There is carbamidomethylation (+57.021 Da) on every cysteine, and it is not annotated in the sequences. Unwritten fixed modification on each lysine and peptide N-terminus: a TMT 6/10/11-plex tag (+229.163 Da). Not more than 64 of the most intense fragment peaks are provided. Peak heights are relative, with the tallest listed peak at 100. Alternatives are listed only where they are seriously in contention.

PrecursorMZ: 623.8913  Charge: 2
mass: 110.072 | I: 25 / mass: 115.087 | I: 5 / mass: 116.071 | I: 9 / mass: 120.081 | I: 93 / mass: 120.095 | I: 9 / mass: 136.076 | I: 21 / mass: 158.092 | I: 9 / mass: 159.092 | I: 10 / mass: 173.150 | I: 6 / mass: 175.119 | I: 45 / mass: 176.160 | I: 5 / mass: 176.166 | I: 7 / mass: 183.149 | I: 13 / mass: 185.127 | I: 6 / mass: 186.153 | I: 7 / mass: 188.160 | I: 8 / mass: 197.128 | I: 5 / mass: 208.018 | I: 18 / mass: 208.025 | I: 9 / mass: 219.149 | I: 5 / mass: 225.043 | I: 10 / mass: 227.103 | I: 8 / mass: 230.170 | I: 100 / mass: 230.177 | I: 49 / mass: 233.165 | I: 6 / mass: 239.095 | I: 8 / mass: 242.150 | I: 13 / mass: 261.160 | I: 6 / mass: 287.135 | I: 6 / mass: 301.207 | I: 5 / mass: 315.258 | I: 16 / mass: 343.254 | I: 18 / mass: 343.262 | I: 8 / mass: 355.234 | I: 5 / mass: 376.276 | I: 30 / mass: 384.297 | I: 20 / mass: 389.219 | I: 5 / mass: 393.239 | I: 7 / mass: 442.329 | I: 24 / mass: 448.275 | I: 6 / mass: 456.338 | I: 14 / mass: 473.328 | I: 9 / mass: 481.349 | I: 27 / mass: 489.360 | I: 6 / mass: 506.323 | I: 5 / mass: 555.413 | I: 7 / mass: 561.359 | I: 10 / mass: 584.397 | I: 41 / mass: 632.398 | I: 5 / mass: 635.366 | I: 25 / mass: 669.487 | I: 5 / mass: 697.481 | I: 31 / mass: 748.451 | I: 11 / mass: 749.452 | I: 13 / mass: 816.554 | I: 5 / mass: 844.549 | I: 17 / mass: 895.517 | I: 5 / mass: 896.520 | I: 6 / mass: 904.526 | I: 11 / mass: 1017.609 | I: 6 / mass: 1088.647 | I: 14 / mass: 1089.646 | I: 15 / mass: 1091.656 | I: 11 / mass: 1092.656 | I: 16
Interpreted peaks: y1 at 175.119, y7 at 904.526, b1 at 343.254, b2 at 456.338, b3 at 584.397, b4 at 697.481, b5 at 844.549, y1-NH3 at 158.092, y2-NH3 at 287.135, a1 at 315.258, a4 at 669.487, a5 at 816.554, int(LQL) at 355.234, int(QLF) at 389.219, F immonium at 120.081, intact tag at 230.170
First choice: LLQLFVER (0.99)
PTMs: only the fixed ones | Formula: C56[13C]4H100N13[15N]O14 | Theoretical neutral mass: 1245.7648 Da | Precursor error: +2.6 ppm | Bonds covered: 6 of 7 | From protein: Spatacsin (SPG11, Q96JI7) | Protein positions: 1622-1629 | Species: Homo sapiens

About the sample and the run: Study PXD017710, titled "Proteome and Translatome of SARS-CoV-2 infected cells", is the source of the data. The sample analysed here came from Homo sapiens. Sample details: run type: fraction series; material: cells; fraction: 7. The digesting enzyme was trypsin. Recorded with HCD fragmentation (instrument: Q Exactive HF).